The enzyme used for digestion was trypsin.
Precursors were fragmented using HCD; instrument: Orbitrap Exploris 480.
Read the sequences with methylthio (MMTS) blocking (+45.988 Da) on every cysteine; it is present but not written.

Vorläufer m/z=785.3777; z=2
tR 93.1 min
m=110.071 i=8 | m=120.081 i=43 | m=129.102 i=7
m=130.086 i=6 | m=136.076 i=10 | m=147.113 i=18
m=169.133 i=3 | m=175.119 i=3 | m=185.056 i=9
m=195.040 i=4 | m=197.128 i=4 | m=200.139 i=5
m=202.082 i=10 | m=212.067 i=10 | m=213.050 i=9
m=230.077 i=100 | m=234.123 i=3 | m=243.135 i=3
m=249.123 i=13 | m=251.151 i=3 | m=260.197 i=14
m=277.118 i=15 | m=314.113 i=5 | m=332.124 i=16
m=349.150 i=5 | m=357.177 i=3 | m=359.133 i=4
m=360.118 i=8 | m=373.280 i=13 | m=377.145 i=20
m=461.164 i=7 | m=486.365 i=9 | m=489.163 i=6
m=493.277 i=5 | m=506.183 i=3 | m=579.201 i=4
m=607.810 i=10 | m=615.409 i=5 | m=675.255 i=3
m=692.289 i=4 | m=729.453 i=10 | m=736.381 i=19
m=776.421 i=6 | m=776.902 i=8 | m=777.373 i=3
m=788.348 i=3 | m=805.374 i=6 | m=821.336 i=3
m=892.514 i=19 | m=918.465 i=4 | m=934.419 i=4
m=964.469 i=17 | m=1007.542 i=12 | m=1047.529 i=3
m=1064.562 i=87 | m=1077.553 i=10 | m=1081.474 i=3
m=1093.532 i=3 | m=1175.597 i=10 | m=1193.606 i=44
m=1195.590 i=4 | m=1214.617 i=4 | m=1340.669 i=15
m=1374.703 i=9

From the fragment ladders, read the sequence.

The neutral mass is 1568.741 Da for the 2+ precursor at m/z 785.3777.

y ladder from the C-terminus, baseline water + proton = 19.018:
y1 147.113: +128.095 = K
y2 260.197: +113.084 = L/I
y3 373.280: +113.083 = L/I
y4 486.365: +113.085 = L/I
y5 615.409: +129.044 = E
y6 729.453: +114.044 = N
y7 892.514: +163.061 = Y
y8 1007.542: +115.028 = D
y9 1064.562: +57.020 = G
y10 1193.606: +129.044 = E
y11 1340.669: +147.063 = F
The gap from the last y ion to the whole peptide (MH+) is 229.08, which corresponds to a gap, perhaps D + N

The b-ion series, read from the N-terminus, with a start of 1.007 (one proton):
b2 230.077: +229.070 = a gap, perhaps D + N
b3 377.145: +147.068 = F
b4 506.183: +129.038 = E

Sequence with mass gaps: {229.070}FEGDYNELLLK. Each L may be isoleucine.

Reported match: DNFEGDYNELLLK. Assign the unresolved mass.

229.070: DN, 229.070 by calculation
Calculated mass 1568.736 Da; observed 1568.741 Da.

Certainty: very strong
Peak assignments:
120.081	imm F
129.102	y1-H2O
130.086	y1-NH3
136.076	imm Y
147.113	y1
202.082	a2
212.067	b2-H2O
213.050	b2-NH3
230.077	b2
243.135	internal EL
249.123	internal FE-CO
260.197	y2
277.118	internal FE
349.150	a3
357.177	internal NEL
359.133	b3-H2O
360.118	b3-NH3
373.280	y3
377.145	b3
486.365	y4
489.163	b4-NH3
506.183	b4
615.409	y5
729.453	y6
892.514	y7
1007.542	y8
1047.529	y9-NH3
1064.562	y9
1175.597	y10-H2O
1193.606	y10
1340.669	y11